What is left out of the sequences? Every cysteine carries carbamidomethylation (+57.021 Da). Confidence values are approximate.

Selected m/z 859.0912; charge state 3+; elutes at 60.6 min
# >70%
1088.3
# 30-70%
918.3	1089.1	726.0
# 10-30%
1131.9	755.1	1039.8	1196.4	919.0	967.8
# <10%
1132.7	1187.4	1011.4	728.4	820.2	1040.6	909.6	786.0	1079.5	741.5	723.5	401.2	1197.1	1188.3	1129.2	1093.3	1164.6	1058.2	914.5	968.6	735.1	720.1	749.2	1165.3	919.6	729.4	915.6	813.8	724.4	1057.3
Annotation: 1088.3 (y22++) | 918.3 (y18++) | 726.0 (y22+++) | 1131.9 (y23++) | 755.1 (y23+++) | 1039.8 (y21++) | 1196.4 (y24++) | 967.8 (y19++) | 1011.4 (y20++) | 728.4 (y7+) | 820.2 (y16++) | 741.5 (b8+) | 723.5 (b8-H2O+) | 401.2 (b4+) | 914.5 (y9+) | 735.1 (y14++) | 919.6 (b10-H2O+) | 729.4 (y7+ M+1) | 915.6 (y9+ M+1) | 724.4 (b8-H2O+ M+1)
Rank 1: ALESPGSVPVGICHGSLGEPQGNQGK
Reliability: strong, 90%
Modified residues: only the fixed ones | Elemental formula: C108H175N33O38S | Monoisotopic mass: 2574.2496 Da | Error: +0.8 ppm | Share of listed intensity explained: 75% | Bonds covered: 11 of 25 | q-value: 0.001 | Neutral mass: 2574.252 Da | Specificity: one end was not made by the enzyme | Order not shown by the fragments: A1-L2, P9-V10, G11-I12, C13-L17, G18-E19, P20-K26

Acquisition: Cleavage enzyme: trypsin. Data were collected with CID fragmentation on LTQ Orbitrap Velos. MS2 resolution: low (0.5 m/z tolerance).